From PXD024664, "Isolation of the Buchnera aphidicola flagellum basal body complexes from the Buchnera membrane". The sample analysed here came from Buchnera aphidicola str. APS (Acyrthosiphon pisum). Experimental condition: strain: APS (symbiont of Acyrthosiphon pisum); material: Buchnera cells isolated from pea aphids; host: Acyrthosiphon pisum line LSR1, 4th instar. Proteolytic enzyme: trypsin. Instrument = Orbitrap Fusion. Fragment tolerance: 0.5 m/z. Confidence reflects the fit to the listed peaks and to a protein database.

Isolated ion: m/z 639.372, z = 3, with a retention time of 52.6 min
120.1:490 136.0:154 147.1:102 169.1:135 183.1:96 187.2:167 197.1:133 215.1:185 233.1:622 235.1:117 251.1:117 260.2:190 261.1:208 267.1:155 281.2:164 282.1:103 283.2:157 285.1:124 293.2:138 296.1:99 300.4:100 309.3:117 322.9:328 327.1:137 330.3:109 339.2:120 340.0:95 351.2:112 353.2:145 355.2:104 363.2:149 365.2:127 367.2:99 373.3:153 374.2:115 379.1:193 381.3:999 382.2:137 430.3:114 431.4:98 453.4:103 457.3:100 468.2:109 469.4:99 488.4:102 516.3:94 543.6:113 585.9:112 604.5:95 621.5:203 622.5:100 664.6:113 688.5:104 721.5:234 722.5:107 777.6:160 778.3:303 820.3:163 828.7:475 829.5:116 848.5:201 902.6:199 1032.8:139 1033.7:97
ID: LFTLNTGHAIAAYLGLIK (almost certain, 99%)
PTMs: none
Molecular formula: C91H146N22O23
Cleavages seen: 10 of 17
From protein: Mannitol-1-phosphate 5-dehydrogenase (mtlD, P57634)
Location: 212-229
Precursor neutral mass: 1915.094 Da
Stretches of unproven order: L1-F2, T6-H8, A9-I10, A11-L14
Annotation: 120.1: imm. F, 136.0: imm. Y, 147.1: y1, 187.2: y3²⁺, 233.1: a2, 260.2: y2, 261.1: b2, 373.3: y3, 430.3: y4, 457.3: b4-H2O, 664.6: y13²⁺, 721.5: y14²⁺, 778.3: y15²⁺, 828.7: y16²⁺, 848.5: y8, 1032.8: y10, 1033.7: y10 isotope